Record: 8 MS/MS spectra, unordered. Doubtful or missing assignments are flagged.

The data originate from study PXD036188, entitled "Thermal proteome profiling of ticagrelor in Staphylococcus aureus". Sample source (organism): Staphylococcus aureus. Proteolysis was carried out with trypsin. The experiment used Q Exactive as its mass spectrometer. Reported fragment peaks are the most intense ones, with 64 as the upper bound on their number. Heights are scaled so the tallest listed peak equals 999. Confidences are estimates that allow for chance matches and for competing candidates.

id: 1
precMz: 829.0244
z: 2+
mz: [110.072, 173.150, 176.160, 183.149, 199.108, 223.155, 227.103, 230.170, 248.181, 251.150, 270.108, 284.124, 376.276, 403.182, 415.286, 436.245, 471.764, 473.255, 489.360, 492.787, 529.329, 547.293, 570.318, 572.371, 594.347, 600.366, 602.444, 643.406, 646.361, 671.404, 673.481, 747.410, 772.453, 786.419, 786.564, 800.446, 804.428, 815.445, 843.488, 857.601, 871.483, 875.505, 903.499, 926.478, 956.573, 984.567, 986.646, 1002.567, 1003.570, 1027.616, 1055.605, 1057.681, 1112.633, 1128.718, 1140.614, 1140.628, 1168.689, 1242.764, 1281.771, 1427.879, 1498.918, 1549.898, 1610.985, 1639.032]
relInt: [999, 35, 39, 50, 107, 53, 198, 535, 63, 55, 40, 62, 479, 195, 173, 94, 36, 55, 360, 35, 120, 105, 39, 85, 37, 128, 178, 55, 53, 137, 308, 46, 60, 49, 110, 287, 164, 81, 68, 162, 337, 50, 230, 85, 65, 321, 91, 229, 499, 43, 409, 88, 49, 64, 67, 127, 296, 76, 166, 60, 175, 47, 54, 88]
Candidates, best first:
* GK[TMT6plex]NAAEAIAILK[TMT6plex], firm, 99%
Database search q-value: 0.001 | Measured neutral mass: 1656.034 Da
Ion assignments: {"intact tag": 230.170, "y1": 376.276, "b2": 415.286, "b7^2": 436.245, "y2": 489.360, "b8^2": 492.787, "b3": 529.329, "a4": 572.371, "b4": 600.366, "y3": 602.444, "a5": 643.406, "b5": 671.404, "y4": 673.481, "a6": 772.453, "y5": 786.564, "b6": 800.446, "a7": 843.488, "y6": 857.601, "b7": 871.483, "a8": 956.573, "b8": 984.567, "y7": 986.646, "a9": 1027.616, "b9": 1055.605, "y8": 1057.681, "y9": 1128.718, "b10": 1168.689, "y10": 1242.764, "b11": 1281.771}

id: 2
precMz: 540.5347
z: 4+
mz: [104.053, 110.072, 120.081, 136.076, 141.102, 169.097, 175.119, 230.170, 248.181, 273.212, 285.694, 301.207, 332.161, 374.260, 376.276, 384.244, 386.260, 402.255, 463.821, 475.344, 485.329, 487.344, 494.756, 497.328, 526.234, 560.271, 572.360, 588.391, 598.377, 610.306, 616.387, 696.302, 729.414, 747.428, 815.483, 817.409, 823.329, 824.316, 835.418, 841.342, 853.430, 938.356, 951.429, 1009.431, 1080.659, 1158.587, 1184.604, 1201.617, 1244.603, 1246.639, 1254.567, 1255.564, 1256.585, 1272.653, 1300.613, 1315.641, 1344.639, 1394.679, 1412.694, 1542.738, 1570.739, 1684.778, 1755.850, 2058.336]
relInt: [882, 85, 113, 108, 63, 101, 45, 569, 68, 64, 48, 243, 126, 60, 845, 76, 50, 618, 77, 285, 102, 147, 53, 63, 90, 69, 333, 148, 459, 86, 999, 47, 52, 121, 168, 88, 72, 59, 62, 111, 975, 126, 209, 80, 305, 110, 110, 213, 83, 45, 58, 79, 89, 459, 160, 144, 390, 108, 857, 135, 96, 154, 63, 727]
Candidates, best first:
* [TMT6plex]-ATLTMPAYIDPENVK[TMT6plex] with a calcium ion in place of two protons (+37.947 Da) (unlocalised), good, 90%
Measured neutral mass: 2158.110 Da
Ion assignments: {"immonium M": 104.053, "immonium Y": 136.076, "internal PA-CO": 141.102, "internal PA": 169.097, "intact tag": 230.170, "a1": 273.212, "b1": 301.207, "internal PAY": 332.161, "a2": 374.260, "y1": 376.276, "b2-H2O": 384.244, "b2": 402.255, "y2": 475.344, "a3": 487.344, "b3-H2O": 497.328, "y3-NH3": 572.360, "a4": 588.391, "b4-H2O": 598.377, "b4": 616.387, "b5-H2O": 729.414, "b5": 747.428, "y5": 815.483, "y6-NH3": 951.429, "y8": 1244.603, "y9": 1315.641, "b10": 1344.639, "y10-H2O": 1394.679, "y10": 1412.694, "a12": 1542.738, "b12": 1570.739, "b13": 1684.778}

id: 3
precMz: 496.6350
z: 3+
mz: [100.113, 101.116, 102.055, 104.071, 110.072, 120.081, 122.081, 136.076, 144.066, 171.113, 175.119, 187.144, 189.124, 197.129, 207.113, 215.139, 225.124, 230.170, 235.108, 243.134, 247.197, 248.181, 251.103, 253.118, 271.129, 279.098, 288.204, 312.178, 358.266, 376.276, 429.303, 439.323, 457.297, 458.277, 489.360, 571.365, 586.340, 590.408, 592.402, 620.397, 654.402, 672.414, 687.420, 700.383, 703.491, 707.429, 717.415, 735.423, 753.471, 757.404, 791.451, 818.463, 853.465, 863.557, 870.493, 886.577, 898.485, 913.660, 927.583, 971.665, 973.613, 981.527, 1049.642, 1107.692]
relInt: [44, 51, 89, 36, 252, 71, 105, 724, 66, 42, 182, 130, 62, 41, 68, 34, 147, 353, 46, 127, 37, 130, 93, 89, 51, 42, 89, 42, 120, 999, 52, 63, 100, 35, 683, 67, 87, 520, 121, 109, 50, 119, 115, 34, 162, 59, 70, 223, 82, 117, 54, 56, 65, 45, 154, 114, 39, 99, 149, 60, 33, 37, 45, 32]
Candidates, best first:
* [TMT6plex]-KVYDYTIK[TMT6plex], fair, 65%
* K[TMT6plex]VYDYTIK[TMT6plex], speculative, 15%
The fragments leave the site open.
Measured neutral mass: 1486.883 Da
Ion assignments (top candidate): {"immonium Y": 136.076, "internal TI-CO": 187.144, "internal TI-H2O": 197.129, "internal TI": 215.139, "intact tag": 230.170, "internal YD-CO": 251.103, "internal YD": 279.098, "b1": 358.266, "y1": 376.276, "b2-H2O": 439.323, "y2": 489.360, "y3": 590.408, "a3": 592.402, "b3": 620.397, "a4": 707.429, "b4-H2O": 717.415, "b4": 735.423, "y4": 753.471, "a5": 870.493, "b5": 898.485, "b6-H2O": 981.527}

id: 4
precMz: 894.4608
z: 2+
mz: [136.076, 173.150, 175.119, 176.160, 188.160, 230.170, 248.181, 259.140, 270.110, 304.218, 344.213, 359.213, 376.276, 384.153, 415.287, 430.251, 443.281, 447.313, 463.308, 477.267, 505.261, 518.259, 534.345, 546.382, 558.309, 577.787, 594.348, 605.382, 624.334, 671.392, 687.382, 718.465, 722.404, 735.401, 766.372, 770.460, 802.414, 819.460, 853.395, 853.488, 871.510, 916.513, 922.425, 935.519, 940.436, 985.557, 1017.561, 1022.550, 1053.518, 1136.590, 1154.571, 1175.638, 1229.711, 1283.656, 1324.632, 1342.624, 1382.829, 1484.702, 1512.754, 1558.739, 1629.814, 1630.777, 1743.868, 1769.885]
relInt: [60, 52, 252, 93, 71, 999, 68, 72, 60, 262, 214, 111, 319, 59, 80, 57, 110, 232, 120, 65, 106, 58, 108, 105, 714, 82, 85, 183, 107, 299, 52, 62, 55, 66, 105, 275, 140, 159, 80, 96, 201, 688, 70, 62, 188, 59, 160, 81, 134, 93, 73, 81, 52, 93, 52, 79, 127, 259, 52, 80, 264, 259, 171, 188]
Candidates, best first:
* [TMT6plex]-GW[Dioxidation]FNSSITTSVATR, good, 90%
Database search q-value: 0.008 | Measured neutral mass: 1786.907 Da
Ion assignments: {"y1": 175.119, "intact tag": 230.170, "y2-NH3": 259.140, "a2": 477.267, "b2": 505.261, "a3": 624.334, "y7": 735.401, "b4": 766.372, "b5": 853.395, "b6-H2O": 922.425, "y9": 935.519, "b6": 940.436, "y10": 1022.550, "b7": 1053.518, "y11": 1136.590, "b8": 1154.571, "y12": 1283.656, "b10-H2O": 1324.632, "y13-NH3": 1484.702, "b12": 1512.754}

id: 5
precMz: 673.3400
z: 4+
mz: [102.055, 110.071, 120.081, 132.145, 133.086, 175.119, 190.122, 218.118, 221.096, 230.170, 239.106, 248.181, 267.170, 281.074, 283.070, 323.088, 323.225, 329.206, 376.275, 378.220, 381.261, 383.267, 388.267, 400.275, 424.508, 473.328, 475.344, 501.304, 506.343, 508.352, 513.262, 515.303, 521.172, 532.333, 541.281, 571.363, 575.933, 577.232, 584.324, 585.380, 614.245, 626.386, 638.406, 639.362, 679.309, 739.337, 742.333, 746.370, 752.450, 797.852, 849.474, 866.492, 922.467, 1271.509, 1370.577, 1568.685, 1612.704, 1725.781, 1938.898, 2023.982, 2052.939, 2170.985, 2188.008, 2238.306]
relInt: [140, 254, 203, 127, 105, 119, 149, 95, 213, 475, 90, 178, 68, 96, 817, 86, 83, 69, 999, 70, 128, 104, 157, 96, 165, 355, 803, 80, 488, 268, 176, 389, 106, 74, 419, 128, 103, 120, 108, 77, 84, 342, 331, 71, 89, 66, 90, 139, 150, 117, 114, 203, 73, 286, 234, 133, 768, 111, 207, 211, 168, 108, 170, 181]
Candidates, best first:
* [TMT6plex]-AVDC[Carbamidomethyl]ATQEEVIELVNNYVK[TMT6plex] with a calcium ion in place of two protons (+37.947 Da); the site is not settled, good, 90%
Measured neutral mass: 2689.331 Da
Ion assignments: {"immonium E": 102.055, "intact tag": 230.170, "y1": 376.275, "b2": 400.275, "y2": 475.344, "b3": 515.303, "y3": 638.406, "b5": 746.370, "y4": 752.450, "y5-NH3": 849.474, "y5": 866.492, "y13^2": 922.467, "b9": 1271.509, "b10": 1370.577, "b12": 1612.704, "b13": 1725.781, "b15": 1938.898, "b16": 2052.939}

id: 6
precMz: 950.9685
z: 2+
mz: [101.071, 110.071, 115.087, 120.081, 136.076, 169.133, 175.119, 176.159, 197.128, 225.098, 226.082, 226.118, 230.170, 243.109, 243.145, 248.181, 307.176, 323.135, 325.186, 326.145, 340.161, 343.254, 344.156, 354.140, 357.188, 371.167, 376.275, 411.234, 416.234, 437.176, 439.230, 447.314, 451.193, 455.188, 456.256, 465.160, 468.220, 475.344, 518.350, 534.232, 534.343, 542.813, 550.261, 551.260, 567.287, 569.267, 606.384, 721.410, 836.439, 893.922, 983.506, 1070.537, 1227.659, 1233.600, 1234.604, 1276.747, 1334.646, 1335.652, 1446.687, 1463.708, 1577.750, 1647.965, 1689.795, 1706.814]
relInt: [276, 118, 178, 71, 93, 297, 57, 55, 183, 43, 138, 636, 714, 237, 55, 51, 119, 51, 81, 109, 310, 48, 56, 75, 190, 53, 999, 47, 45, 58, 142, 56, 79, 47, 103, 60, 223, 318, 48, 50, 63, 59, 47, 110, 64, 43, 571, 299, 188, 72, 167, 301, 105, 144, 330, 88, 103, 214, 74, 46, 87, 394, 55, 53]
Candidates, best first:
* VPQNQTYSFDDMVK[TMT6plex], firm, 99%
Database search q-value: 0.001 | Measured neutral mass: 1899.922 Da
Ion assignments: {"immonium Q": 101.071, "immonium F": 120.081, "immonium Y": 136.076, "a2": 169.133, "b2": 197.128, "internal PQ": 226.118, "intact tag": 230.170, "internal QN": 243.109, "b3-H2O": 307.176, "b3": 325.186, "internal NQT-H2O": 326.145, "internal PQN": 340.161, "internal NQT": 344.156, "internal QNQ": 371.167, "y1": 376.275, "a4": 411.234, "b4": 439.230, "internal SFDD": 465.160, "internal PQNQ": 468.220, "y2": 475.344, "b5-NH3": 550.261, "b5": 567.287, "internal PQNQT": 569.267, "y3": 606.384, "y4": 721.410, "y5": 836.439, "y6": 983.506, "y7": 1070.537, "y8": 1233.600, "y9": 1334.646}

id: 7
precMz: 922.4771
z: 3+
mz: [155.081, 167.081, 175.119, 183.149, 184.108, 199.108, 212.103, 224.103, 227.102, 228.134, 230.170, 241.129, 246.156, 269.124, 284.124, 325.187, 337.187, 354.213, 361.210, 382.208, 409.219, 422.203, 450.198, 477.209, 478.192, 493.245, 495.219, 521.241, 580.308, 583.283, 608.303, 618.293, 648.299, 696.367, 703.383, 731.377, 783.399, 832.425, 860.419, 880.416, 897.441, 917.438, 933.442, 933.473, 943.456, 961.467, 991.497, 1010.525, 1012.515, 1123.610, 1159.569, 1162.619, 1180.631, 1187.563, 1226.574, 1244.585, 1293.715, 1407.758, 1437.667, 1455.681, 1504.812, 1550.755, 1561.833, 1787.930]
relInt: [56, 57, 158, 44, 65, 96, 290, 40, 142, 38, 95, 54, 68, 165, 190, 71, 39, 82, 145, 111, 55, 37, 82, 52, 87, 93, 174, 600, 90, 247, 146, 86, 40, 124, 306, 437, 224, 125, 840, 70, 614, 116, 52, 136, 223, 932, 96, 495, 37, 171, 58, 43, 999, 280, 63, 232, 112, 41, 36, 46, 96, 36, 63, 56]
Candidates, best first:
* [TMT6plex]-MC[Carbamidomethyl]PIQTP[Oxidation]EGPNIGLINSLSSYAR selected as M+2, firm, 98%
Measured neutral mass: 2764.409 Da (M+2 peak)
Ion assignments: {"internal GP": 155.081, "y1": 175.119, "internal PN-CO": 184.108, "internal PN": 212.103, "internal NI": 228.134, "intact tag": 230.170, "y2": 246.156, "internal GPN": 269.124, "internal EGP": 284.124, "internal PNI": 325.187, "b1": 361.210, "internal GPNI": 382.208, "y3": 409.219, "a2": 493.245, "b2": 521.241, "y5": 583.283, "b3": 618.293, "y6": 696.367, "a4": 703.383, "b4": 731.377, "y7": 783.399, "y8-NH3": 880.416, "y8": 897.441, "b6-NH3": 943.456, "y9": 1010.525, "y10": 1123.610, "y11-H2O": 1162.619, "y11": 1180.631, "y12": 1293.715, "y13": 1407.758, "y14": 1504.812, "y15": 1561.833}

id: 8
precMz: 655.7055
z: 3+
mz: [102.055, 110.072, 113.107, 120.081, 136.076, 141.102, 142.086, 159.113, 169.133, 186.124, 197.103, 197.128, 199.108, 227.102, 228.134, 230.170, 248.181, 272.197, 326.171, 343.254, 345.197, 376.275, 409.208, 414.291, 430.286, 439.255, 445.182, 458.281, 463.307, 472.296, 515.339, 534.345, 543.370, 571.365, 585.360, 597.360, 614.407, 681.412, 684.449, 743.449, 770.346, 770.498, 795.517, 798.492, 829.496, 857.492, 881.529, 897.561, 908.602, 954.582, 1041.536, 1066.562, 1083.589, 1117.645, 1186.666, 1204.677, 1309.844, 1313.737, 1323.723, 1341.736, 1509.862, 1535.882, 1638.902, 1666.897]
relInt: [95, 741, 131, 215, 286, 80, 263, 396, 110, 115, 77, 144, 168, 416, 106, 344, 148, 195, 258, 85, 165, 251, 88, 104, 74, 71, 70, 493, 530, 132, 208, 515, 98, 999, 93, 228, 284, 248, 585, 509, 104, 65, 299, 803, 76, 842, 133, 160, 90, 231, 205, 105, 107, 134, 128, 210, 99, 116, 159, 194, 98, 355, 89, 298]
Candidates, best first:
* [TMT6plex]-IATVENPELSFASK[TMT6plex] selected as M+1, good, 90%
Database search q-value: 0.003 | Measured neutral mass: 1964.095 Da (M+1 peak)
Ion assignments: {"immonium E": 102.055, "immonium F": 120.081, "intact tag": 230.170, "b1": 343.254, "y1": 376.275, "b2": 414.291, "y2": 463.307, "b3": 515.339, "y3": 534.345, "b4": 614.407, "y4": 681.412, "b5": 743.449, "a6": 829.496, "b6": 857.492, "y6": 881.529, "b8-NH3": 1066.562, "b8": 1083.589}